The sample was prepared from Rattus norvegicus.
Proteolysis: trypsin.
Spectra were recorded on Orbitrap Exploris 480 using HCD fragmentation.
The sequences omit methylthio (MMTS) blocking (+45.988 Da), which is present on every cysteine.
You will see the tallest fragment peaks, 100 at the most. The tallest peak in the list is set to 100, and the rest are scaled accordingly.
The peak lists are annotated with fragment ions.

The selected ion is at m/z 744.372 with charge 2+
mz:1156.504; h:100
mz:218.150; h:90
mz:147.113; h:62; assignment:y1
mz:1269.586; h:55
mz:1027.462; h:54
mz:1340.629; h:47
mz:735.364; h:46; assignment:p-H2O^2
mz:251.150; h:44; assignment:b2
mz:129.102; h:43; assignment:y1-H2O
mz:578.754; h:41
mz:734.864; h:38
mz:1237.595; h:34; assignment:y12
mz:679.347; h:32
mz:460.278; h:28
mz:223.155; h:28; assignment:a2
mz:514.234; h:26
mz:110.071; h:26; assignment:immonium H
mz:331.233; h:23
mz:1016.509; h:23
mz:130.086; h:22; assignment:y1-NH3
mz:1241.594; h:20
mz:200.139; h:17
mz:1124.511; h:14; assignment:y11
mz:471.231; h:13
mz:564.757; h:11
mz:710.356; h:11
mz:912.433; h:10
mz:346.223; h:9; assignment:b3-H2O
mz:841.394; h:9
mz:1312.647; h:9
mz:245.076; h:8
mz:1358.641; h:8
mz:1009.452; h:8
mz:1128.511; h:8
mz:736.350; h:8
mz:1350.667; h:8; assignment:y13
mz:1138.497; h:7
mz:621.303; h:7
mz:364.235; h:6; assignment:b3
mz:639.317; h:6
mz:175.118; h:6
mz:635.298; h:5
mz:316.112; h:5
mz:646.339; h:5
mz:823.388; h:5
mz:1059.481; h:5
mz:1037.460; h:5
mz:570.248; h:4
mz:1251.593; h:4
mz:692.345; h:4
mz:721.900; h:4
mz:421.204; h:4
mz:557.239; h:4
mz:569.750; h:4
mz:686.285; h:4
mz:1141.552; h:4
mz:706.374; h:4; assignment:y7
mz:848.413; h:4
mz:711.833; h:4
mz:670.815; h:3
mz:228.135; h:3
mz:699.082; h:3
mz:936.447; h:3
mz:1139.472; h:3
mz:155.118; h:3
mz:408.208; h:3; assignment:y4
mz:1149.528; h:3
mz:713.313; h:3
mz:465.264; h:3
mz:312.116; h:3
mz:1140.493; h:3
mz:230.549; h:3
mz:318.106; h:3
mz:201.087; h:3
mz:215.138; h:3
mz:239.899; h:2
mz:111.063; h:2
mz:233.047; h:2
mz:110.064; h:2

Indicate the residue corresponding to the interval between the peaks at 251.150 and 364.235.
The gap comes to 113.085. The residue that fits is leucine or isoleucine (L/I), residue mass 113.084.

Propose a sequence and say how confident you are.
1) HLLSTDDQGLSSSK: 0.99